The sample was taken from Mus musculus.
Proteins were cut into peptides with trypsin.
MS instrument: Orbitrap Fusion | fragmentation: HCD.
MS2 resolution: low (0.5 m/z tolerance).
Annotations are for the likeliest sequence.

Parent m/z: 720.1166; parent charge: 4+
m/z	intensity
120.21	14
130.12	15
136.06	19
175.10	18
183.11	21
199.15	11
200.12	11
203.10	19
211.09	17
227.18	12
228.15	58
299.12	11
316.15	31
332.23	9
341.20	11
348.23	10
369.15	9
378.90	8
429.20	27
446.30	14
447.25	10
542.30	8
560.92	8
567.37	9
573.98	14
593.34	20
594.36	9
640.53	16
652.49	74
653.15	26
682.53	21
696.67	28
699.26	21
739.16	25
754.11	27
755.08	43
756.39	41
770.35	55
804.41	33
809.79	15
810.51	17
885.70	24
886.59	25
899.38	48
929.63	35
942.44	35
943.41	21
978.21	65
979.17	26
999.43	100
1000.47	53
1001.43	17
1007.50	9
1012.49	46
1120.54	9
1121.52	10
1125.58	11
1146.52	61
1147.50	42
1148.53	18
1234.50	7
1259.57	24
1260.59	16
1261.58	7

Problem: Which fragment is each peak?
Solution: 332.23 = y3 +GQK, 593.34 = y5 +FN, 756.39 = y6 +Y, 378.90 = y6²⁺, 942.44 = y8 +GE, 999.43 = y9 +G, 1146.52 = y10 +F, 573.98 = y10²⁺, 1259.57 = y11 +L, 929.63 = y16²⁺, 228.15 = b2 +LN, 299.12 = b3 +A, 809.79 = b15²⁺, 130.12 = y1-NH3, 429.20 = y4-NH3, 211.09 = b2-NH3, 369.15 = b4-NH3, 200.12 = a2, 446.30 = y4 or b9²⁺, 120.21 = Imm-F, 136.06 = Imm-Y, 594.36 = y5+i, 943.41 = y8+i, 1000.47 = y9+i, 1147.50 = y10+i, 1260.59 = y11+i

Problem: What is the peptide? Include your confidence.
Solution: LNASLSAHPEKDELILFGGEYFNGQK, 99%

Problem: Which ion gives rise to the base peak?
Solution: It is y9 at m/z 999.43: the last 9 residues (GGEYFNGQK), charge 1+.